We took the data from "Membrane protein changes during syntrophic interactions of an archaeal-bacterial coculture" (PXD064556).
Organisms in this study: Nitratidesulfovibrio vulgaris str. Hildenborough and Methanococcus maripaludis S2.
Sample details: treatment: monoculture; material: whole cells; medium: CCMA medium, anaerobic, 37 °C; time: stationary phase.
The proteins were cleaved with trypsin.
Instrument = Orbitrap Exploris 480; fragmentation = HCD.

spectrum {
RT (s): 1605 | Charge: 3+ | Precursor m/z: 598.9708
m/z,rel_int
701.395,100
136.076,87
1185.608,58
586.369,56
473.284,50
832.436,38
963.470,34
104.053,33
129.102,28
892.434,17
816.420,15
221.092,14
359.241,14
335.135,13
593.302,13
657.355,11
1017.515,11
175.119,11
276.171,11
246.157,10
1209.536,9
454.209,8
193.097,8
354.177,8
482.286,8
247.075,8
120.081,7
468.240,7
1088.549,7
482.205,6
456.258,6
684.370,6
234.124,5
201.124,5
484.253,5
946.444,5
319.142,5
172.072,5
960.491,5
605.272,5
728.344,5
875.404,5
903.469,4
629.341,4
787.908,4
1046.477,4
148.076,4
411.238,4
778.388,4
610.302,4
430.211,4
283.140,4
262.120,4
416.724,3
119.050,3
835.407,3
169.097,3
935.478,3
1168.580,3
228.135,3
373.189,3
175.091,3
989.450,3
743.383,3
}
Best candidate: YGNFKPAGGAMDLNLAR
Probability: 99%
Also possible: none
Modifications: none; Backbone bonds with an ion: 16 of 16; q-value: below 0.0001; Protein match: Coenzyme F420 hydrogenase subunit alpha (fruA, Q6LXG9); Position in protein: 276-292; Taxon: Methanococcus maripaludis; Measured neutral mass: 1793.891 Da
Peak identities:
m/z 175.12: y1
m/z 246.16: y2
m/z 359.24: y3
m/z 473.28: y4
m/z 586.37: y5
m/z 701.40: y6
m/z 832.44: y7
m/z 416.72: y7++
m/z 903.47: y8
m/z 960.49: y9
m/z 1017.52: y10
m/z 1088.55: y11
m/z 1185.61: y12
m/z 593.30: y12++
m/z 657.36: y13++
m/z 787.91: y15++
m/z 816.42: y16++
m/z 221.09: b2
m/z 335.14: b3
m/z 482.21: b4
m/z 610.30: b5
m/z 354.18: b6++
m/z 778.39: b7
m/z 835.41: b8
m/z 892.43: b9
m/z 963.47: b10
m/z 1209.54: b12
m/z 605.27: b12++
m/z 456.26: y4-NH3
m/z 684.37: y6-NH3
m/z 1168.58: y12-NH3
m/z 875.40: b9-NH3
m/z 946.44: b10-NH3
m/z 193.10: a2
m/z 454.21: a4
m/z 935.48: a10
m/z 169.10: int. PA
m/z 172.07: int. GN
m/z 228.14: int. LN
m/z 234.12: int. NF-CO
m/z 247.08: int. MD
m/z 262.12: int. NF
m/z 276.17: int. FK
m/z 283.14: int. PAGG
m/z 319.14: int. GNF
m/z 104.05: immonium M
m/z 120.08: immonium F
m/z 136.08: immonium Y